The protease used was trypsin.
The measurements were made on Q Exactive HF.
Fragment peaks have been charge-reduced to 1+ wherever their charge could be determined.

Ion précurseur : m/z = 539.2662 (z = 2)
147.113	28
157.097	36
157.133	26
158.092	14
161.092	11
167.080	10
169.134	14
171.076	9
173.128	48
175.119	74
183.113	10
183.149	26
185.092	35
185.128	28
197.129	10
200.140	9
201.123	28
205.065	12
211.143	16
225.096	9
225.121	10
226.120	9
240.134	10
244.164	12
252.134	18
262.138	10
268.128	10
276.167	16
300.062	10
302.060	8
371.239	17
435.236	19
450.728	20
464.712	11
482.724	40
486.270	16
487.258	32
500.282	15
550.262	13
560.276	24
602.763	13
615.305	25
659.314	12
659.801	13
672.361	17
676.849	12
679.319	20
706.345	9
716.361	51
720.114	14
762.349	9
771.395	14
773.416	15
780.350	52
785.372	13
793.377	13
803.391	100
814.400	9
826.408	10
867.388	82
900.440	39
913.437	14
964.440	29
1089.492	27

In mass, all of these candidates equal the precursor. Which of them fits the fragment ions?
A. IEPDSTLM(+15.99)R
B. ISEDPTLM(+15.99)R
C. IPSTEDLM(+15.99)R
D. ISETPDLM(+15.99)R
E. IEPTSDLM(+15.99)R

Select C (IPSTEDLM(+15.99)R). Ion matches (b and y): 4 for A, 5 for B, 9 for C, 6 for D and 5 for E.

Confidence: 99%
Fragment assignments:
| m/z | ion |
|---|---|
| 158.092 | y1-NH3 |
| 175.119 | y1 |
| 183.149 | a2 |
| 211.143 | b2 |
| 371.239 | y3-CH4SO |
| 435.236 | y3 |
| 450.728 | y8-CH4SO++ |
| 482.724 | y8++ |
| 486.270 | y4-CH4SO |
| 550.262 | y4 |
| 615.305 | y5-CH4SO |
| 679.319 | y5 |
| 716.361 | y6-CH4SO |
| 762.349 | y6-H2O |
| 780.350 | y6 |
| 803.391 | y7-CH4SO |
| 867.388 | y7 |
| 900.440 | y8-CH4SO |
| 964.440 | y8 |